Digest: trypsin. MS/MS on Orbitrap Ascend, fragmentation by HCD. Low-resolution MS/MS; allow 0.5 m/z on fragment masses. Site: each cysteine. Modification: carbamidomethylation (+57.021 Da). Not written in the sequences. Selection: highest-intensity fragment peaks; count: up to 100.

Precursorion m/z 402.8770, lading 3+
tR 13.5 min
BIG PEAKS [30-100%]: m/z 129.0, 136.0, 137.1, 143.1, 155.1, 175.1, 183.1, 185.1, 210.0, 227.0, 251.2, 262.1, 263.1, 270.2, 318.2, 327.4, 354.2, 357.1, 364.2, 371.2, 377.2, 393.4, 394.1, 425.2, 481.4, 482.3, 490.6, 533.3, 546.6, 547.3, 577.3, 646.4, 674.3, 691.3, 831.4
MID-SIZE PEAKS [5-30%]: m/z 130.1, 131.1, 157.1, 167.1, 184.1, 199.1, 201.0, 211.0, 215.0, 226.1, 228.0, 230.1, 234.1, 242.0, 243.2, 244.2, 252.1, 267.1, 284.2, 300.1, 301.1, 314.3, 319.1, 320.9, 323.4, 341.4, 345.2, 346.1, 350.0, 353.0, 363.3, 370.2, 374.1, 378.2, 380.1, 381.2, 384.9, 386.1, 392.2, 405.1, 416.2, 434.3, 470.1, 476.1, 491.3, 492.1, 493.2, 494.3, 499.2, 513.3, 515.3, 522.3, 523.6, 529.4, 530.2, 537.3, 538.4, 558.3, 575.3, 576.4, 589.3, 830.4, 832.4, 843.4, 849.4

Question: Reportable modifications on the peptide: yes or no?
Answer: Yes, report a heavy SILAC label on K10.

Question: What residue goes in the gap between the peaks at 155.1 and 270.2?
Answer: For a gap of 115.1, the match is aspartate (D), with residue mass 115.0.

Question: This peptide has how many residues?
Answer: Residues: 10.

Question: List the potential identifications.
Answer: ILHENTQTDK[Label:13C(6)15N(2)] (99%)

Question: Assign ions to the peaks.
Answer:
ion	m/z
y1-H2O	137.1
y9++	547.3
y1	155.1
y8++	490.6
y3	371.2
b3	364.2
y2	270.2
b2	227.0
a2	199.1
y7	843.4
b4	493.2
y4	499.2

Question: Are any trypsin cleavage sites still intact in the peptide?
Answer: It has none.

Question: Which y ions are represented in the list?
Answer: y1, y2, y3, y4, y7, y8 and y9.

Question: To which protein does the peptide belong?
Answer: Monofunctional C1-tetrahydrofolate synthase, mitochondrial (MTHFD1L, Q6UB35), residues 507 to 516.